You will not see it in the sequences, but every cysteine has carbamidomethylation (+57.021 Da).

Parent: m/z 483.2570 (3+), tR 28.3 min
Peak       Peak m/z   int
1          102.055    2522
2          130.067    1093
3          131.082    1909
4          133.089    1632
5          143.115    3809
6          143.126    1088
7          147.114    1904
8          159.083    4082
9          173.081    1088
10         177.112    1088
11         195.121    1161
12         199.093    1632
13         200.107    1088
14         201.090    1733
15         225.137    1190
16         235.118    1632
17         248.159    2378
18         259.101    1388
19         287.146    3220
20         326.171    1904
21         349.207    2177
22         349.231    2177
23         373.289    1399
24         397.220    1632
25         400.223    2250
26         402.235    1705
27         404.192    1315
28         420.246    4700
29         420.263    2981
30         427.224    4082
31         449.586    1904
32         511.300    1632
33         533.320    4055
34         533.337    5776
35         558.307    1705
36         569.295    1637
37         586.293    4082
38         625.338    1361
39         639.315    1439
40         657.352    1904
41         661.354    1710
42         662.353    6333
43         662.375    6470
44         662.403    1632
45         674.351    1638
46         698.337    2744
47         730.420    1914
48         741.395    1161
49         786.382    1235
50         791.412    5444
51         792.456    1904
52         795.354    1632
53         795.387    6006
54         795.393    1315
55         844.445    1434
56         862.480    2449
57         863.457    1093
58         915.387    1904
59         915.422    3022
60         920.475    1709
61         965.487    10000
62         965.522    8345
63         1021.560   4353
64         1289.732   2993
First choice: SAQLWAEELATTK (fairly high)
Chemical formula: C64H102N16O22 | Theoretical neutral mass: 1446.7355 Da | Error: +9.5 ppm | Intensity explained: 30% | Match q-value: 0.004 | Protein match: SCP domain-containing protein (T265_01092, A0A075A0W6) | Location: 35-47 | Taxon: Opisthorchis viverrini | Order taken from the database: S1-L4
Fragment ions: y1 (147.114) | y2 (248.159) | y3 (349.207) | y4 (420.246) | y5 (533.337) | y6 (662.375) | y7 (791.412) | b4 (400.223) | b5 (586.293) | b7 (786.382) | b8 (915.422) | y4-H2O (402.235) | y8-H2O (844.445) | b6-H2O (639.315) | a2 (131.082) | a5 (558.307) | imm. E (102.055)

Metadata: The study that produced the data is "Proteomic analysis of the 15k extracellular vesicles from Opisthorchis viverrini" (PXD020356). Sampled organism(s): Opisthorchis viverrini. Experimental condition: material: extracellular vesicles pelleting at 15,000 g (microvesicles); extract: EV cargo (luminal) proteins. Enzyme used for proteolysis: trypsin. Mass spectrometer: TripleTOF 6600.